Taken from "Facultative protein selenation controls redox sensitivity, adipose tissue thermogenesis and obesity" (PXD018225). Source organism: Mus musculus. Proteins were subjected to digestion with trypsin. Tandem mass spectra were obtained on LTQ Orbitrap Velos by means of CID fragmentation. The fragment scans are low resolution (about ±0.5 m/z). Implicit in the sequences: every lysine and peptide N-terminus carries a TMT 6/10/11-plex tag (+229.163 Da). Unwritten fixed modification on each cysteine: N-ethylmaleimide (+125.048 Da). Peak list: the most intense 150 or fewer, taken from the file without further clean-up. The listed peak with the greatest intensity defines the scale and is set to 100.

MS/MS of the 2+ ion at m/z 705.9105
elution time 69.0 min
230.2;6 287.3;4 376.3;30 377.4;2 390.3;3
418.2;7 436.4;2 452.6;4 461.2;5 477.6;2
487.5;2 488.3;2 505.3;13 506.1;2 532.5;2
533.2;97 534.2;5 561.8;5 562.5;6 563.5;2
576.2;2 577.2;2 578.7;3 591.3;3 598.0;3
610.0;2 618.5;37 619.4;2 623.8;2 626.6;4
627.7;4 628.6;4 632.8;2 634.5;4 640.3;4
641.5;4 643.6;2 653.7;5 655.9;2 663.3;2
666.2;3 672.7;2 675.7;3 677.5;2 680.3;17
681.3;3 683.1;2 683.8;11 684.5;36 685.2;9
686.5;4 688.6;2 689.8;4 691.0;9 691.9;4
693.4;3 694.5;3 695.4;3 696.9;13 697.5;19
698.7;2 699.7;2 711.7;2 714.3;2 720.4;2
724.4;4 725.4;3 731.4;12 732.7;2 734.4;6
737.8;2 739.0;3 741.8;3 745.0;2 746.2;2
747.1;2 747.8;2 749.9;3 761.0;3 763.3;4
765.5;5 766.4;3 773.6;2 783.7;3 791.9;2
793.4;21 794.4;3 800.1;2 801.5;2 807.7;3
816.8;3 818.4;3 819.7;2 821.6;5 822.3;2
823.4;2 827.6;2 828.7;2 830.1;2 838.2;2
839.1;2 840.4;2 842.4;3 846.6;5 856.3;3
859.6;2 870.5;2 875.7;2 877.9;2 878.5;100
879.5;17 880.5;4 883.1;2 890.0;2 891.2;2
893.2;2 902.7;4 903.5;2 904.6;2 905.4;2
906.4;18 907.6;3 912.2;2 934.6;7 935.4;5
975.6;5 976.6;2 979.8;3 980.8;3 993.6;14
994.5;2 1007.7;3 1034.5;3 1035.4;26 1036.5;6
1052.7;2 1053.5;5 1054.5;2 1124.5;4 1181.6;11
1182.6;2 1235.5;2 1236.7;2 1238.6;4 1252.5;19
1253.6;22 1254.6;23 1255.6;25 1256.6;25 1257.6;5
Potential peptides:
1. GMDFILEK: 99%
Elemental formula: C59[13C]8H109N11[15N]2O17S
Precursor mass error: +5.0 ppm
Cleavages seen: 6 of 7
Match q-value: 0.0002
Protein match: Tafazzin (Tafazzin, Q91WF0)
Taxon: Mus musculus
Neutral mass: 1409.806 Da
Stretches of unproven order: G1-M2
Interpreted peaks:
y1 376.3
y3 618.5
y4 731.4
y5 878.5
y6 993.6
b2 418.2
b3 533.2
b4 680.3
b5 793.4
b6 906.4
b7 1035.4
y6-H2O 975.6
y2 or a3 505.3
prec-H2O++ 696.9
y1 iso1 377.4
b3 iso1 534.2
y3 iso1 619.4
b4 iso1 681.3
b5 iso1 794.4
y5 iso1 879.5
b6 iso1 907.6
y6 iso1 994.5
b7 iso1 1036.5